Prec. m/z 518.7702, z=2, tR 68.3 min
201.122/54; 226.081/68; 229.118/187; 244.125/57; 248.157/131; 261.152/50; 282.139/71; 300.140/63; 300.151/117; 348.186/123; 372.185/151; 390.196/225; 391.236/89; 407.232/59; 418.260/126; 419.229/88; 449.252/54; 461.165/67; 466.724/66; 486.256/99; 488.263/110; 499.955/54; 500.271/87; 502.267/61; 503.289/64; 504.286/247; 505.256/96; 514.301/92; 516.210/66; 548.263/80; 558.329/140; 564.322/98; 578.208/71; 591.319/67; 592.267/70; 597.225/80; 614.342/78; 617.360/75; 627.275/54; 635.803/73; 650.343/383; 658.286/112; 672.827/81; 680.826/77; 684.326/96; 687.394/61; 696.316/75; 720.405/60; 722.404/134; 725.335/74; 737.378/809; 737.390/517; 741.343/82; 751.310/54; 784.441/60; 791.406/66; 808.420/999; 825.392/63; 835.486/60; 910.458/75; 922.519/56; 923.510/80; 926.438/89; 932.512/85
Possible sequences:
#1 DLASFLENK, very high, 99%
Chemical formula: C46H73N11O16 | Precursor error: +2.1 ppm | Bond coverage: 6 of 8 | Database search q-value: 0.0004 | Stretches of unproven order: D1-L2, N8-K9
What each peak is: 808.420 [y7]; 737.378 [y6]; 650.343 [y5]; 390.196 [y3]; 229.118 [b2]; 372.185 [y3-H2O]; 300.151 [b3]; 486.256 [y4-NH3]; 419.229 [internal-LASF]; 282.139 [b3-H2O]; 791.406 [y7-NH3]; 503.289 [y4]; 244.125 [y2-NH3]; 201.122 [a2]; 261.152 [y2]

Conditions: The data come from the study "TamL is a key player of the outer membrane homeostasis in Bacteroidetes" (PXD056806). organism=Flavobacterium johnsoniae. Recorded for this sample: medium: CYE medium. enzyme=trypsin. MS used: timsTOF Pro.